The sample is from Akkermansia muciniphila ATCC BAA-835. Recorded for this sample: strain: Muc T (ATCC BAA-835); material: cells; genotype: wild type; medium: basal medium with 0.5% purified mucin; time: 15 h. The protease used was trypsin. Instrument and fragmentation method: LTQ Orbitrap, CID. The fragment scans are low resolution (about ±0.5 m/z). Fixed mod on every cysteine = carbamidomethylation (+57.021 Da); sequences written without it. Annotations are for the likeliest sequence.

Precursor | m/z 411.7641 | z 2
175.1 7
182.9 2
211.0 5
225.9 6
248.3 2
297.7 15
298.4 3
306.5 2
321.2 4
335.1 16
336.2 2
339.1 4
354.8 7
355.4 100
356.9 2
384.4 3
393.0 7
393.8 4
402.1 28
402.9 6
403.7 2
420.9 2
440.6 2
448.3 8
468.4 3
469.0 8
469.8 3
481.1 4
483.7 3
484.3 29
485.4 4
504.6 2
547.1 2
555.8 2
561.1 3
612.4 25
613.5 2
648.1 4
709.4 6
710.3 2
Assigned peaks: y6++ 355.4, y4+ 484.3, y5+ 612.4, y1+ 175.1, y6+ 709.4, b2+ 211.0, b3-H2O+ 321.2, b3+ 339.1, y4+ iso1 485.4, y6+ iso1 710.3, y5+ iso1 613.5
ID: LPQPVIR (uncertain, 45%) or IPQPVIR (uncertain, 45%)
Measured neutral mass: 821.514 Da